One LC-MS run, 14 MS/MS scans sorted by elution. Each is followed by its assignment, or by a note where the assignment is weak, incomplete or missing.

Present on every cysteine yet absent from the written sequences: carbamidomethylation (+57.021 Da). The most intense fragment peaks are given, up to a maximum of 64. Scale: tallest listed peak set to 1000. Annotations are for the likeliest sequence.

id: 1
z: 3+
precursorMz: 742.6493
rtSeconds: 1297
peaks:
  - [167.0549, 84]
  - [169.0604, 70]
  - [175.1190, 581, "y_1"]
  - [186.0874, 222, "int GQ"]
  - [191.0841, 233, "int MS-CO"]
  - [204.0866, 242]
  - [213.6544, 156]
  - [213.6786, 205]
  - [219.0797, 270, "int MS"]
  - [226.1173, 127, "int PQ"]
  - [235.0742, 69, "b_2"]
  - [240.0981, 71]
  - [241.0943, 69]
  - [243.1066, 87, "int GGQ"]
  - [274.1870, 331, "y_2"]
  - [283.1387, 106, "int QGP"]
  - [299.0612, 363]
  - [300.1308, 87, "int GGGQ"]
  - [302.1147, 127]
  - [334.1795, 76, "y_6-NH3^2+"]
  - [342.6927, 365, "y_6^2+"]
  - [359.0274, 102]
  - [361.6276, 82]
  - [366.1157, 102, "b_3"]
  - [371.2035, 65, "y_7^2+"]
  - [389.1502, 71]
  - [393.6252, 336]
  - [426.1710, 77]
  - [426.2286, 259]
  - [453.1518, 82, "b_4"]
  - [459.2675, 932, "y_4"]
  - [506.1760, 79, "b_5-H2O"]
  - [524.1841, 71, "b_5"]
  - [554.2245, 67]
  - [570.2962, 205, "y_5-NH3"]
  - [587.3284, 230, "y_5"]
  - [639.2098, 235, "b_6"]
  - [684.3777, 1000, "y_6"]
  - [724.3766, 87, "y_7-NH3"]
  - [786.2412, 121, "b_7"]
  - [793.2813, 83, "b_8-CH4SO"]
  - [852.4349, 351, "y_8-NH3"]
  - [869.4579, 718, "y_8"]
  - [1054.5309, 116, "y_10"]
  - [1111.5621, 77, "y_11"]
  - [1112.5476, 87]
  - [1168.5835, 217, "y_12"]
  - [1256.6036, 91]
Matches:
  M[Dioxidation]AMSADM[Oxidation]AGGSGGGQQGPQGQVR: strong, 85%
PTMs: dioxidation on M1 and oxidation on M7

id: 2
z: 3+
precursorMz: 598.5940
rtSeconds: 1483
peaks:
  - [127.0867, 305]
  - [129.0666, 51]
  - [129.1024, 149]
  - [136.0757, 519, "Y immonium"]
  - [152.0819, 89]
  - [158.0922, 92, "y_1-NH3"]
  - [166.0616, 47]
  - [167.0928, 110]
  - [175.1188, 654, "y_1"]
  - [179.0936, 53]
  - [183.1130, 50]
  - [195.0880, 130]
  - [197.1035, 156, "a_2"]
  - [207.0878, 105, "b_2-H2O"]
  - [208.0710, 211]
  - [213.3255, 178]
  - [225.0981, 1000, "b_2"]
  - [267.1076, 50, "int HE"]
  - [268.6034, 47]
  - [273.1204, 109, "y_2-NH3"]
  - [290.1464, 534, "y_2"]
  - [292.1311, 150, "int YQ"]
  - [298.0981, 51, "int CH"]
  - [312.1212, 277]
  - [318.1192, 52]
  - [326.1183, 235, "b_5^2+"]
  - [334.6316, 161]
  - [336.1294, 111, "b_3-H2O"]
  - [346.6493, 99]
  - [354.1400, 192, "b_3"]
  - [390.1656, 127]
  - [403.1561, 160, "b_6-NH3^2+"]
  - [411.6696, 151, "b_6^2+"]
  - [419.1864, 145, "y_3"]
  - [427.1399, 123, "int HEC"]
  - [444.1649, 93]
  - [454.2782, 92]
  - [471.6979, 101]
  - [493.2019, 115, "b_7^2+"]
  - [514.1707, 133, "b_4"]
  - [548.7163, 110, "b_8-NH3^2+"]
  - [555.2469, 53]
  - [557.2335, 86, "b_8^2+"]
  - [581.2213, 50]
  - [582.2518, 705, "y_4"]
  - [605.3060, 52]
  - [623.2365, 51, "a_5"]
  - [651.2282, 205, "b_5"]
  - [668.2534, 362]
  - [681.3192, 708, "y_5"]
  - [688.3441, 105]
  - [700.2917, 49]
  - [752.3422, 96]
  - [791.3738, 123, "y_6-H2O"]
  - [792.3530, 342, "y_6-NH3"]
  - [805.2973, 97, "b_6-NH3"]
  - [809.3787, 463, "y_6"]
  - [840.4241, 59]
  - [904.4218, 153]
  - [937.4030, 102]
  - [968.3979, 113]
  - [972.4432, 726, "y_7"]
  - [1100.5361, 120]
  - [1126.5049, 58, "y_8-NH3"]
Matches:
  SHECHK[Carbamyl]YQVYEDR: strong, 90%
PTMs: carbamylation on K6

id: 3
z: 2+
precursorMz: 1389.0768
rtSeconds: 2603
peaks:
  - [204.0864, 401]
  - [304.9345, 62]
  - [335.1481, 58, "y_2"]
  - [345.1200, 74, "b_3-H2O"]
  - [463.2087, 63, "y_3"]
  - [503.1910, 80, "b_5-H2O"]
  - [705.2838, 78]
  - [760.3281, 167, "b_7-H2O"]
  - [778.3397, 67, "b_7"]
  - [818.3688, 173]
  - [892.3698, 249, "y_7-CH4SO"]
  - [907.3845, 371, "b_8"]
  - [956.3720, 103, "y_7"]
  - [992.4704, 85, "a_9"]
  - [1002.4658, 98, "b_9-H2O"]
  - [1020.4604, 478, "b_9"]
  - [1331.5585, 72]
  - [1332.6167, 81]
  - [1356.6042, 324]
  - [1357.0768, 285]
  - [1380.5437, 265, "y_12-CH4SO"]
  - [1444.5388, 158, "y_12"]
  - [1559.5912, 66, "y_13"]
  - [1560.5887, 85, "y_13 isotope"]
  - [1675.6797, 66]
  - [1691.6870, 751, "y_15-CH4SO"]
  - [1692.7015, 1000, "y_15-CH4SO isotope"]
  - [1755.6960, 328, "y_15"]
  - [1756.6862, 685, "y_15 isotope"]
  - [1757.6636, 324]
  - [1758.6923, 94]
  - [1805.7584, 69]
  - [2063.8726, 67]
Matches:
  TTCGTKEEIPVDNAGMDCSM[Oxidation]VQCR with an M+2 precursor: moderate, 80%
  TTCGTKEEIPVDNAGM[Oxidation]DCSMVQCR with an M+2 precursor: very weak, 10%

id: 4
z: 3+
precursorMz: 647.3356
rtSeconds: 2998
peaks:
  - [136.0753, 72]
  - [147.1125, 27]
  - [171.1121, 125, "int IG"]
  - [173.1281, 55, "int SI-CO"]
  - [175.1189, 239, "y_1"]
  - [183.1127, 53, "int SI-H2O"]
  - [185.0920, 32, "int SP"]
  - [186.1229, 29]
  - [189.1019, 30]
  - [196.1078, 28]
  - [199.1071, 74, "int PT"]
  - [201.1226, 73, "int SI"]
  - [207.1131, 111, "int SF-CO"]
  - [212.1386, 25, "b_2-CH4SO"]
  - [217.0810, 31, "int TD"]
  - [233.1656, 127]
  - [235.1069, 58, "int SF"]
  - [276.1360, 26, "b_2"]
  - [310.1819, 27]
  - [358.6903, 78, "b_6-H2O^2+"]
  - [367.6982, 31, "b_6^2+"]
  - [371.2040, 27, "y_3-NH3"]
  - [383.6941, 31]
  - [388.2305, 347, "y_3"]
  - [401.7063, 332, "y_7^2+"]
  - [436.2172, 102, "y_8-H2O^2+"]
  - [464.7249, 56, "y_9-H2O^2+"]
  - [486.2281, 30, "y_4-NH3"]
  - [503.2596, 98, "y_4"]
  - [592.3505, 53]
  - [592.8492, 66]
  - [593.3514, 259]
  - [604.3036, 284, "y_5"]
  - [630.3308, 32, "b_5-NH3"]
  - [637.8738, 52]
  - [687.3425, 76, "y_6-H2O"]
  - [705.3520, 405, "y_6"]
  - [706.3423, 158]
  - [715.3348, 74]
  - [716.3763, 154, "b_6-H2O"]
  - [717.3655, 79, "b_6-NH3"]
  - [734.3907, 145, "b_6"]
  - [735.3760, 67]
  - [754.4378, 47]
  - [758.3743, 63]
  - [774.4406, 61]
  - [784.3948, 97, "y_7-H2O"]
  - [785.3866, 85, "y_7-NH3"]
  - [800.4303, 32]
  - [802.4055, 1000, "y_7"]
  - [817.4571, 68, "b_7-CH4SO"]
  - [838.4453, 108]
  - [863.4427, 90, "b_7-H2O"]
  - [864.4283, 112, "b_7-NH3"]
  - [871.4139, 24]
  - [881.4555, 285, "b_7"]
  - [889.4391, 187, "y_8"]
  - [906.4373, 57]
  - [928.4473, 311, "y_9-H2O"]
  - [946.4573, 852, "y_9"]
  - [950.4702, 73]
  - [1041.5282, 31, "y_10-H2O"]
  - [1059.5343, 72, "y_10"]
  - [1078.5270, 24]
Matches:
  KM[Oxidation]K[Carbamyl]SISFIGSPTTDNVR: strong, 85%
PTMs: oxidation on M2 and carbamylation on K3

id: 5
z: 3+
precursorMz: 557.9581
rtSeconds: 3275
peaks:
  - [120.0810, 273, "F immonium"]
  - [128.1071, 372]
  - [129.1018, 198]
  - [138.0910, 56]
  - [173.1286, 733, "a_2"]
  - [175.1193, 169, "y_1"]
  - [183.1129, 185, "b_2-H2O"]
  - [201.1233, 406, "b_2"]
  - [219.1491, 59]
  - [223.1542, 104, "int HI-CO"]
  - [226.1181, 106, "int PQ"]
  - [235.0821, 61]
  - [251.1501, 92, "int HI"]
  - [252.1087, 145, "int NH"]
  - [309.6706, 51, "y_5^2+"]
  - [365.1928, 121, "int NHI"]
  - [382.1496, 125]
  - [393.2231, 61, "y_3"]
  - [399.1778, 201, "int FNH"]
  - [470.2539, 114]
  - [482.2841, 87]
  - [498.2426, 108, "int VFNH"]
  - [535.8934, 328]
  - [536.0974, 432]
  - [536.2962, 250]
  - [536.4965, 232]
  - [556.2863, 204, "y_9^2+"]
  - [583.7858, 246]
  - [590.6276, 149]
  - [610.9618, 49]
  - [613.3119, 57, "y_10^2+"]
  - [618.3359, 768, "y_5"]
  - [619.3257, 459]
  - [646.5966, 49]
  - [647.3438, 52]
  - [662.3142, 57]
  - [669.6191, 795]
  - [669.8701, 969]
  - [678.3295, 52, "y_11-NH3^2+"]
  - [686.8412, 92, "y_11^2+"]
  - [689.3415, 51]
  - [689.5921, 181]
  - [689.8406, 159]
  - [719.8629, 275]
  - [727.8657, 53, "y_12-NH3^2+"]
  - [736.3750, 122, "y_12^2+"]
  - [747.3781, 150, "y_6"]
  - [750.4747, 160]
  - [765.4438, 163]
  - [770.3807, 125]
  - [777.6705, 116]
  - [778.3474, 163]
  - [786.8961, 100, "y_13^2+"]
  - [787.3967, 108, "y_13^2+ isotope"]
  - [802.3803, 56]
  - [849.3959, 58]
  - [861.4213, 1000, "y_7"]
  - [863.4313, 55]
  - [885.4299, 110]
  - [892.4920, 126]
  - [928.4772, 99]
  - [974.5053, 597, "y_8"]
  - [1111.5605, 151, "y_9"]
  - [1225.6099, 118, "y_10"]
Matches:
  VTVFNHINEPQFAR: moderate, 75%

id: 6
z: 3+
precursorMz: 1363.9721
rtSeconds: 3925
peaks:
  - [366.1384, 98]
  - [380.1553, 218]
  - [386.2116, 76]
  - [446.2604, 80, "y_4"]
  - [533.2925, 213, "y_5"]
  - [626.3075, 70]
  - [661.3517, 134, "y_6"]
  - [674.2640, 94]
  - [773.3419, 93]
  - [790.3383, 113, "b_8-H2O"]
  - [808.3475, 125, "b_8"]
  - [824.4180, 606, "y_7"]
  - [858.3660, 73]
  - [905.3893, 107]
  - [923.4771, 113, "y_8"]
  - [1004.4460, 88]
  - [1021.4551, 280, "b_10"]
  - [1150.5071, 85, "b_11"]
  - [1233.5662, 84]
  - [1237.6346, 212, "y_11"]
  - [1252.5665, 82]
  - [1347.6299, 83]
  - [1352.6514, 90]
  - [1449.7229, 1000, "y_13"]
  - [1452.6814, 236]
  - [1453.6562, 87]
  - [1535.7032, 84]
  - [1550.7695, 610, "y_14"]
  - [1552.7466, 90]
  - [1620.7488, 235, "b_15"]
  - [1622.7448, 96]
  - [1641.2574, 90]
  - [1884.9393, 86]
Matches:
  TFSGDSNVNVEVKQDGGGEHM[Oxidation]FSVTPDNSLVYQSADLK with an M+2 precursor: strong, 85%
PTMs: oxidation on M21

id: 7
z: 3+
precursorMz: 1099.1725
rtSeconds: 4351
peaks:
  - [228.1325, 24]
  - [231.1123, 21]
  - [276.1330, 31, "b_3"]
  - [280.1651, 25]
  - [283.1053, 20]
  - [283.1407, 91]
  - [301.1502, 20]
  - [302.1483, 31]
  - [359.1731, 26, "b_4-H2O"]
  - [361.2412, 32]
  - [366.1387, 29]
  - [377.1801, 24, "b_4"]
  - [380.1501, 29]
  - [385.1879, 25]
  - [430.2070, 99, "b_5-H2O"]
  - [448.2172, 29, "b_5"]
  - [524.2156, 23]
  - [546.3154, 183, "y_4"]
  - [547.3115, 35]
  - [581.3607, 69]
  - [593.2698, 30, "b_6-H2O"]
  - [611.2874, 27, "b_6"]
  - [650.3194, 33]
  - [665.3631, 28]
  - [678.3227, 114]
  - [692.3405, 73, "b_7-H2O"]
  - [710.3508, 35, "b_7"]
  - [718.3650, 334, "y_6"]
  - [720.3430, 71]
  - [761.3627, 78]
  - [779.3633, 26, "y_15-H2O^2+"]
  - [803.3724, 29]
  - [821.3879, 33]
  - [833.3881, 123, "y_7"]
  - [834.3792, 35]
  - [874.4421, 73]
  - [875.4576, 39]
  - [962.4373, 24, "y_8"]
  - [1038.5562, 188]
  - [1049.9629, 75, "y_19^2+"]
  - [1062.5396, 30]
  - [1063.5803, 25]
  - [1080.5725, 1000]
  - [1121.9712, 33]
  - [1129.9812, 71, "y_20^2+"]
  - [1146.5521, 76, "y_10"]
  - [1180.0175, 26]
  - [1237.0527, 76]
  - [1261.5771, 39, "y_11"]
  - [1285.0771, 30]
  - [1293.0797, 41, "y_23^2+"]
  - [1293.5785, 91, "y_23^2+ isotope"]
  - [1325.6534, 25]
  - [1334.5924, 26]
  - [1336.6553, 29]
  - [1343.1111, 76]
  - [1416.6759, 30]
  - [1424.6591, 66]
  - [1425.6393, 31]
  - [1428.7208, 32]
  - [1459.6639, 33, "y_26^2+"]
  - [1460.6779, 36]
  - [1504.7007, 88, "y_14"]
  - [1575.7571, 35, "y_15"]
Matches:
  GAFTAYVINVCPECHAGSVDLAEN[Deamidated]GDGRWK with an M+1 precursor: strong, 90%
PTMs: deamidation on N24

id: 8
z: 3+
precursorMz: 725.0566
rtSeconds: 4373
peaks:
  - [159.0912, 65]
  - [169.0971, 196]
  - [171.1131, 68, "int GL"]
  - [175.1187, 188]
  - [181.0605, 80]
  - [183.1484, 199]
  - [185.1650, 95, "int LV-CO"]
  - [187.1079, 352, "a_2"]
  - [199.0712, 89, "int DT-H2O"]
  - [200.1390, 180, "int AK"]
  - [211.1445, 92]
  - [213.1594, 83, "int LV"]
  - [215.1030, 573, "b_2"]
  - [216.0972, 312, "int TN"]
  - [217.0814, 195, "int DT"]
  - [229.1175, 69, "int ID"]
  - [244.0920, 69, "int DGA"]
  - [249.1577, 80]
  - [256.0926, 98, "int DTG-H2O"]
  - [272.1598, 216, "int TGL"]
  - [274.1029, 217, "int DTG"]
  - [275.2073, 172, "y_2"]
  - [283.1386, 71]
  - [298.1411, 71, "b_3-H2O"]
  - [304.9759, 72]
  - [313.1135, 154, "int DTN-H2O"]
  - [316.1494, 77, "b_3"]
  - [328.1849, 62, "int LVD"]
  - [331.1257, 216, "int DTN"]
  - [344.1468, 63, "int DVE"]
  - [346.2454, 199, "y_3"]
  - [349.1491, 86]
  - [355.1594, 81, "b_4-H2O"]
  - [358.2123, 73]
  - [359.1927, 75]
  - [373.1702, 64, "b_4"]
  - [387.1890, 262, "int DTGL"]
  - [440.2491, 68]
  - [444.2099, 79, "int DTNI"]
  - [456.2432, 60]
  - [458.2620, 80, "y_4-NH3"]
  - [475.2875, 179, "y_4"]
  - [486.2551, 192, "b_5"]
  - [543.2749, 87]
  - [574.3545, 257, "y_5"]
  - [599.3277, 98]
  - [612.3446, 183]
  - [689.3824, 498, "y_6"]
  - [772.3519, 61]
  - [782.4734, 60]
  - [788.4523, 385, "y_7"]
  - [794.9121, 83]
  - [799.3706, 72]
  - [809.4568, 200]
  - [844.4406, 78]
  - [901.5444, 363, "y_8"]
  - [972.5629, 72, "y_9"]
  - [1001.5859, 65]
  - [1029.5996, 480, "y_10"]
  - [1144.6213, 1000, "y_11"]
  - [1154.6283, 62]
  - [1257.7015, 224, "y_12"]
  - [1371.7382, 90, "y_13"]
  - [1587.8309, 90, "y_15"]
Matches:
  VDTGLVDTNIDGALVDVEAKK with an M+1 precursor: strong, 90%
  VDTGLVDTN[Deamidated]IDGALVDVEAKK: very weak, 5%
PTMs: none

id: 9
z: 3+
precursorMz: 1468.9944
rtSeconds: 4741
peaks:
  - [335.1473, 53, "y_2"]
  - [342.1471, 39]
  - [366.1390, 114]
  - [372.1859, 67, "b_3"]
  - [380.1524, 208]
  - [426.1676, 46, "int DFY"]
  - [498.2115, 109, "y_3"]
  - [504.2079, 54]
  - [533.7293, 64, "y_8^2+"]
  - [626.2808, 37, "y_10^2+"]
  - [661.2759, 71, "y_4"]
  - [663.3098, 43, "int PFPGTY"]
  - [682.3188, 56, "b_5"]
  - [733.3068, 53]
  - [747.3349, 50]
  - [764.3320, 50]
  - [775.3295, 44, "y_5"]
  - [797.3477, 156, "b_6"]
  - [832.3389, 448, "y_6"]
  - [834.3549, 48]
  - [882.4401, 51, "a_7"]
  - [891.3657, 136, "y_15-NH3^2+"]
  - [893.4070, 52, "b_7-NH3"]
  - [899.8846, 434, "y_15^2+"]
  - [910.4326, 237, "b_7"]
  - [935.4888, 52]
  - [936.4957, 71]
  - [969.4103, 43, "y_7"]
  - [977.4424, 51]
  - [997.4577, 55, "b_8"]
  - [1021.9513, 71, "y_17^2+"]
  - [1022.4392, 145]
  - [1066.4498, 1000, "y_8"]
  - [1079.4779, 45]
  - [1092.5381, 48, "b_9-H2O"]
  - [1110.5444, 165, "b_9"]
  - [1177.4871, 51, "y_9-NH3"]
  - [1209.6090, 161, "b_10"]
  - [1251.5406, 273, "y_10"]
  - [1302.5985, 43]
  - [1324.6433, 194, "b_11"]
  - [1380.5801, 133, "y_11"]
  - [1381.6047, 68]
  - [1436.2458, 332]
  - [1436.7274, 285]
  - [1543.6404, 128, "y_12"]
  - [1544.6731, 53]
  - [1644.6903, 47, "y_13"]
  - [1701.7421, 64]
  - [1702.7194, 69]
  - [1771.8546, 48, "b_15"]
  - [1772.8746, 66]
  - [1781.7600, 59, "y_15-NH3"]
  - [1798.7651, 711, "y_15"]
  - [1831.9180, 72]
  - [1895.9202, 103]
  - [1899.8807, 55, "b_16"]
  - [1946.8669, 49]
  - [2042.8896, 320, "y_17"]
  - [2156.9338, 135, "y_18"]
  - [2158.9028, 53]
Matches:
  KQDFYDISLVDGYNIQM[Oxidation]SINPFPGTYEGQPHGNYYCR with an M+2 precursor: very weak, 35%
  KQDFYDISLVDGYNIQ[Deamidated]M[Oxidation]SINPFPGTYEGQPHGNYYCR with an M+1 precursor: very weak, 25%
  KQDFYDISLVDGYNIQM[Oxidation]SIN[Deamidated]PFPGTYEGQPHGNYYCR with an M+1 precursor: very weak, 25%
  KQDFYDISLVDGYN[Deamidated]IQM[Oxidation]SINPFPGTYEGQPHGNYYCR with an M+1 precursor: very weak, 10%

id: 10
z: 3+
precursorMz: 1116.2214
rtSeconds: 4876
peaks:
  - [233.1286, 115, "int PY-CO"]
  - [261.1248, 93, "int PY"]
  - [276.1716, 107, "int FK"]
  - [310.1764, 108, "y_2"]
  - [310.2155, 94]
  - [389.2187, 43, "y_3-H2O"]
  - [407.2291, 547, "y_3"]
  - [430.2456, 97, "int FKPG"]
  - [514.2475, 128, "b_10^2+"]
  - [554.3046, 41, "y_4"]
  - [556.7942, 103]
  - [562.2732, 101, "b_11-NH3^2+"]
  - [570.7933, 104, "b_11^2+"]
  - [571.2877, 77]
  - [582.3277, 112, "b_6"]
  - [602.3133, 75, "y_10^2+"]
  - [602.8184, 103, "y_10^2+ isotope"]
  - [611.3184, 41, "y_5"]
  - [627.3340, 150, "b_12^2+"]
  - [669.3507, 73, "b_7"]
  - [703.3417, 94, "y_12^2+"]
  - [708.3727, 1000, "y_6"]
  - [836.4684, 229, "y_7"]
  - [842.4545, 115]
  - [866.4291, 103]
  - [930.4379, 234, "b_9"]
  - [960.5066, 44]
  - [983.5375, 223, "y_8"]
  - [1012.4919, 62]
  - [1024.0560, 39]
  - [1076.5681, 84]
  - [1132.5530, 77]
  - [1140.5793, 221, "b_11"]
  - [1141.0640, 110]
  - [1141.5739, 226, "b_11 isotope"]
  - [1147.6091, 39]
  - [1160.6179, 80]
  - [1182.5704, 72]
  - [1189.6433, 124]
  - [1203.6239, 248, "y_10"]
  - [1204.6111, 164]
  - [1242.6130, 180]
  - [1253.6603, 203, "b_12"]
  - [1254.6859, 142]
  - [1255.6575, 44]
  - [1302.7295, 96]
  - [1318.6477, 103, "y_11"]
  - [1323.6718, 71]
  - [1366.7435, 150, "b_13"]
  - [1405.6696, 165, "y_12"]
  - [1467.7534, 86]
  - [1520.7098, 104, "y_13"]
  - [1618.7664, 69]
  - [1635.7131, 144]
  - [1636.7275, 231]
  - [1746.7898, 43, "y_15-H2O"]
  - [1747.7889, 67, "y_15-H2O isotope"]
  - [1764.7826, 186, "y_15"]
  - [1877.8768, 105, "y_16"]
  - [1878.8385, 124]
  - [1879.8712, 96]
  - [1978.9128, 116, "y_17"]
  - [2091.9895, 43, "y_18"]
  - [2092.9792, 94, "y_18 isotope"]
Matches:
  KEGPGLSM[Oxidation]NPLLLTLEDDSDGYFKPGFPYK with an M+2 precursor: very strong, 99%
PTMs: oxidation on M8

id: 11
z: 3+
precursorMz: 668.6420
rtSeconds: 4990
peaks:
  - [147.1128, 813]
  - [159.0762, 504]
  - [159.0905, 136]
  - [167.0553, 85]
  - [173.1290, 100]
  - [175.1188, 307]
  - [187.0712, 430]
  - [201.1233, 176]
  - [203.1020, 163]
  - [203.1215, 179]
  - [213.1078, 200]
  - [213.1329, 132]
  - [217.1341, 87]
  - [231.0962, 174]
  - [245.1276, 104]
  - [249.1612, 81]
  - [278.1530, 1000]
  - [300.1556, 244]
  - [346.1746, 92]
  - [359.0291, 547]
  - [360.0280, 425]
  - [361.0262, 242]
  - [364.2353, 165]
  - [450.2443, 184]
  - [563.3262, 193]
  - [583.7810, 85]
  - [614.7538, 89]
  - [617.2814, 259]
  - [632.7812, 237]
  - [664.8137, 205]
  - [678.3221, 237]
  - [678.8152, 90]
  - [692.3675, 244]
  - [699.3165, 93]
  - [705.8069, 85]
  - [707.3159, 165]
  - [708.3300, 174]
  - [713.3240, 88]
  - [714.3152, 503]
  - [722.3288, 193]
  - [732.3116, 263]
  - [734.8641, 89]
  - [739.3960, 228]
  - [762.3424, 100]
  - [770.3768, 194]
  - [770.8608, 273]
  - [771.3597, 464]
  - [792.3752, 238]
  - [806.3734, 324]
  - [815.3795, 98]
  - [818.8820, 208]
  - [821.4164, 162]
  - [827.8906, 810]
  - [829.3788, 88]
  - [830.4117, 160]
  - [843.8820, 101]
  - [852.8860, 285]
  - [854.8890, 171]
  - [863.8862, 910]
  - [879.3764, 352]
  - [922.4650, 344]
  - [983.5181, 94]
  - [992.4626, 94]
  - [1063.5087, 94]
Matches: none found

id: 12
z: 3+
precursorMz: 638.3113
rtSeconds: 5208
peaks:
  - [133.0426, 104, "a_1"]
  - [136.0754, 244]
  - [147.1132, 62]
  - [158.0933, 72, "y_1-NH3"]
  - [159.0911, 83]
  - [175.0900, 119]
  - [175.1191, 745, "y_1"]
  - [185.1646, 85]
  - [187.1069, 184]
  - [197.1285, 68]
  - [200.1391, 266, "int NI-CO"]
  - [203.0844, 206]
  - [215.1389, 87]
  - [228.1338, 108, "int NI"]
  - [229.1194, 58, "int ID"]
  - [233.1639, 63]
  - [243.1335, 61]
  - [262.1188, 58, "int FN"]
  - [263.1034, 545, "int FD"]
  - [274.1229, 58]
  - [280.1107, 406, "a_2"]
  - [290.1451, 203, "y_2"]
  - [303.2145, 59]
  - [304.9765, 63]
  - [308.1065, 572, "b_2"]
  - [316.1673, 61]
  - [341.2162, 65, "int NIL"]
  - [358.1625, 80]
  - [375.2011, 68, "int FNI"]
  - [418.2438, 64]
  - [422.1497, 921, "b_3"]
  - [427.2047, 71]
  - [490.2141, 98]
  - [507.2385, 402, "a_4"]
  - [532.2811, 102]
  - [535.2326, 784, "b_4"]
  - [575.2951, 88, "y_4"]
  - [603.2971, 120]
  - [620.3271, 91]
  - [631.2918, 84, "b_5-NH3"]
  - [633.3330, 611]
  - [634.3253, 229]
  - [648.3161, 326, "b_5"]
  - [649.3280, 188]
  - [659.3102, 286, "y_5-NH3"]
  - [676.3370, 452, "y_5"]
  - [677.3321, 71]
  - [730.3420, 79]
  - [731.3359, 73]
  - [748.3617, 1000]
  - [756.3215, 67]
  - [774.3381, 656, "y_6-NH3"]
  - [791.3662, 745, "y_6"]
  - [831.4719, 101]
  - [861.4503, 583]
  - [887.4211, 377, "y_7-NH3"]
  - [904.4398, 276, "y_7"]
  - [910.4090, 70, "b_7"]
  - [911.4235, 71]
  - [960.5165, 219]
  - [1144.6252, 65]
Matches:
  CFNILFDVIDTNK[Carbamyl]DR: strong, 90%
PTMs: carbamylation on K13

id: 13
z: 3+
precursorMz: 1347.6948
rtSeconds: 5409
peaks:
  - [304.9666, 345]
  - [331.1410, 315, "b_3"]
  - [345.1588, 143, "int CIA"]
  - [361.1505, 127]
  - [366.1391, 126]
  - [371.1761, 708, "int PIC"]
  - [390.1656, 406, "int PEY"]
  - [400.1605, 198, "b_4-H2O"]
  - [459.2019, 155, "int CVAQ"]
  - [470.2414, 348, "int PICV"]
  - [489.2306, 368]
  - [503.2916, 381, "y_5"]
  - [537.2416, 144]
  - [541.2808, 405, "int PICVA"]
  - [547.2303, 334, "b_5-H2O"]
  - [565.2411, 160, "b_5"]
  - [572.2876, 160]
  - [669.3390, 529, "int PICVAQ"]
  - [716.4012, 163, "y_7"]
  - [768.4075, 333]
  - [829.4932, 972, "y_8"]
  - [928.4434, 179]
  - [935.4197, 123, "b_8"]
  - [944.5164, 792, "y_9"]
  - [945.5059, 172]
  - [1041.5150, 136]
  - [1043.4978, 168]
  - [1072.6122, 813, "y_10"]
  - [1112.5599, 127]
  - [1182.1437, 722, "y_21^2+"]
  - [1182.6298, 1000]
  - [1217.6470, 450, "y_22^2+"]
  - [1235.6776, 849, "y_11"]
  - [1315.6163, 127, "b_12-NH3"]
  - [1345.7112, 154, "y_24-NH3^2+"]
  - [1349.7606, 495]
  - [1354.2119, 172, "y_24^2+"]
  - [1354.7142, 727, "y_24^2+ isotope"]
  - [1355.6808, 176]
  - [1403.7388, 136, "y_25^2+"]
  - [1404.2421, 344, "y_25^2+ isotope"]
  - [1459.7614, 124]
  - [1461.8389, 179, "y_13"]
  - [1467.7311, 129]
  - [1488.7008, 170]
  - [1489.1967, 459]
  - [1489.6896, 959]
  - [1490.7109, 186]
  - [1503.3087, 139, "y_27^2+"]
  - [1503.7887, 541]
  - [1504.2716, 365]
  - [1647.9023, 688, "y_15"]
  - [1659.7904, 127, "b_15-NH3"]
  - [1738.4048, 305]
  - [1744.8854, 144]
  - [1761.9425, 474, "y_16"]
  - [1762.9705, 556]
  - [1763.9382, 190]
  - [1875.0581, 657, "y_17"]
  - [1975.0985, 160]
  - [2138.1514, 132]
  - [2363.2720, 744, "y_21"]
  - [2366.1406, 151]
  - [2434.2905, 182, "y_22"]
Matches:
  WSGSFPICVAQVCIAPEYVLNGELLYKDLNVGSAIR with an M+2 precursor: moderate, 75%
  WSGSFPICVAQ[Deamidated]VCIAPEYVLNGELLYKDLNVGSAIR with an M+1 precursor: very weak, 20%

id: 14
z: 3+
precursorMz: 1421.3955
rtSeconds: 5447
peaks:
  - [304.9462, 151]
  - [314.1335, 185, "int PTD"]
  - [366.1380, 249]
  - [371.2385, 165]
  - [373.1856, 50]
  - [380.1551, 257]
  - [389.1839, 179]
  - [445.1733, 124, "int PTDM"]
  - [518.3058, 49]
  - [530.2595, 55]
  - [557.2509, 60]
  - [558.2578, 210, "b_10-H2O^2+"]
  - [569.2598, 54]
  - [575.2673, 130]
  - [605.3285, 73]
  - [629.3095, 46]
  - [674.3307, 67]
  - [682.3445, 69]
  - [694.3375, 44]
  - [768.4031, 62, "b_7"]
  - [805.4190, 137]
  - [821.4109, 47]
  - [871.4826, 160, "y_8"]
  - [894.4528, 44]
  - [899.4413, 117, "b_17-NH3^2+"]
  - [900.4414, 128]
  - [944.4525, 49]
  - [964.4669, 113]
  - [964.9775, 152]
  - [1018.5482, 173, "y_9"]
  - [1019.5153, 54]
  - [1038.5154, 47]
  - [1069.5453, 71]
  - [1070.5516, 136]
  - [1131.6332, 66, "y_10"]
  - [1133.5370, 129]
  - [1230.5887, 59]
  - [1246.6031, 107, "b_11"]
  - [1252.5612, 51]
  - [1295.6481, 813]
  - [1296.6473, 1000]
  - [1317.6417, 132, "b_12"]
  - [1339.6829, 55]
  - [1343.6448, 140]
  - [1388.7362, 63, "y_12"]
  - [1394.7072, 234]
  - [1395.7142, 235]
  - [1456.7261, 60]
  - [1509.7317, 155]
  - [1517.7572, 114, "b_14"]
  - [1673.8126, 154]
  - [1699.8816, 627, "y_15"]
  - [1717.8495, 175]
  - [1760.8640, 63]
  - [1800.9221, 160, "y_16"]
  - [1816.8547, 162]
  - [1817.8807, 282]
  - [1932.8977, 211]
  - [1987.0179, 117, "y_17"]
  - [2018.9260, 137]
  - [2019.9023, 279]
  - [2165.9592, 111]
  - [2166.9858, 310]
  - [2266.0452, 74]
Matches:
  LGWKPDAYSDLASLSLPTDMLWTPDVEQLFSANELLPK with an M+1 precursor: strong, 90%
PTMs: none

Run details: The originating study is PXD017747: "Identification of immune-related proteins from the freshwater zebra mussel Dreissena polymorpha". The sample is from Dreissena polymorpha. The protease used was trypsin. Instrument: Q Exactive HF.